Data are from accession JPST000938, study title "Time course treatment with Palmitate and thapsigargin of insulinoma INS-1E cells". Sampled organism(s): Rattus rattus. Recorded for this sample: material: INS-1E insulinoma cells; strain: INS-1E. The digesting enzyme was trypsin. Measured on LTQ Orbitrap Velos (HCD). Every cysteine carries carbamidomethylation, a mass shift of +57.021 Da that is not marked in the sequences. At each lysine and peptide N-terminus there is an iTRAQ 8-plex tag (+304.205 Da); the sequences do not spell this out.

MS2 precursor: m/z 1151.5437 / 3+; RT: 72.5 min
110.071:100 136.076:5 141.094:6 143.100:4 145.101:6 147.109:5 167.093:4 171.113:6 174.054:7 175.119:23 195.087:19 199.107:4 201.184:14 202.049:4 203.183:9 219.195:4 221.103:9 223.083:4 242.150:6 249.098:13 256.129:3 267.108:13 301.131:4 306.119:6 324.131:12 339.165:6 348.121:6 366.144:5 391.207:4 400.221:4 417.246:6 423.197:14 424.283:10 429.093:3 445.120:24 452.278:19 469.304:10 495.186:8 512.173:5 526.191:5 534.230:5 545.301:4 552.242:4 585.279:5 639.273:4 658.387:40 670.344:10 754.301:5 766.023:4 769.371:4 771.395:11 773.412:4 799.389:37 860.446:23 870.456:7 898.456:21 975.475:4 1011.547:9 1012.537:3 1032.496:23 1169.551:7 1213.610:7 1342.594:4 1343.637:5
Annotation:
- y1, 175.119
- y3, 417.246
- y4, 545.301
- y5, 658.387
- y6, 773.412
- y7, 860.446
- y8, 975.475
- y9, 1032.496
- y10, 1169.551
- y10++, 585.279
- b1, 452.278
- b2, 670.344
- b3, 799.389
- b4, 898.456
- b5, 1011.547
- b7, 1213.610
- y3-NH3, 400.221
- a1, 424.283
- a3, 771.395
- a4, 870.456
- int. HG-CO, 167.093
- int. GI, 171.113
- int. HG, 195.087
- int. PT, 199.107
- int. LQ, 242.150
- int. EH-H2O, 249.098
- int. PTG, 256.129
- int. EH, 267.108
- int. YH, 301.131
- int. EHG-H2O, 306.119
- int. EHG, 324.131
- int. W(diox)E, 348.121
- int. HGID, 423.197
- immonium H, 110.071
- immonium Y, 136.076
- b5 M+1, 1012.537
Rank 1: FW(diox)EVISDEHGIDPTGTYHGDSDLQLER 0.90
PTMs: dioxidation on W2 | Formula: C144[13C]7H222N39[15N]O53 | Theoretical neutral mass: 3451.6111 Da | Intensity explained: 74% | Observed mass: 3451.609 Da | Order not shown by the fragments: S6-D7, E8-Y17, L25-E26